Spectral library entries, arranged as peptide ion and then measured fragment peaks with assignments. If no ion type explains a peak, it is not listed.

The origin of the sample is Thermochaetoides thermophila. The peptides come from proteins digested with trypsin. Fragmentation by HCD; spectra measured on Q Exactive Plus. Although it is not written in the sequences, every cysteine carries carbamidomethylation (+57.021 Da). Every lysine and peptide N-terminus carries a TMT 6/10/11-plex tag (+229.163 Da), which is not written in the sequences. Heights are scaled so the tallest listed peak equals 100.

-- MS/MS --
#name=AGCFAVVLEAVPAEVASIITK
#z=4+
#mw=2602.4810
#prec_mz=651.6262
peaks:
835.431;100 [b6]
477.322;90 [y2]
590.406;83 [y3]
736.364;79 [b5]
934.501;63 [b7]
120.080;57 [imm(F)]
376.274;35 [y1]
861.556;29 [y6]
790.520;28 [y5]
397.207;22 [int EAVP]
665.323;22 [b4]
298.138;21 [int PAE]
1257.760;18 [y10]
703.491;16 [y4]
468.245;16 [int PAEVA]
Chance of being right: 99%

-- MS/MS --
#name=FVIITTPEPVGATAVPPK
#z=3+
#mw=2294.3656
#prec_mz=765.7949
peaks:
570.380;100 [y3]
376.274;50 [y1]
1130.663;40 [b8]
904.569;31 [b6]
473.327;23 [y2]
886.558;19 [b6-H2O]
702.474;18 [b4]
803.523;17 [b5]
285.693;16 [y3 2+]
230.170;15 [whole tag]
589.389;15 [b3]
669.449;14 [y4]
254.149;9 [int PVG]
169.133;9 [int PV-CO]
227.102;9 [int PE]
197.128;7 [int PV]
325.185;5 [int PVGA]
120.080;5 [imm(F)]
785.509;5 [b5-H2O]
476.306;5 [b2]
423.222;4 [int PEPV]
1326.791;4 [b10]
841.530;4 [y6]
480.244;4 [int PEPVG]
552.371;4 [y3-H2O]
Chance of being right: 99%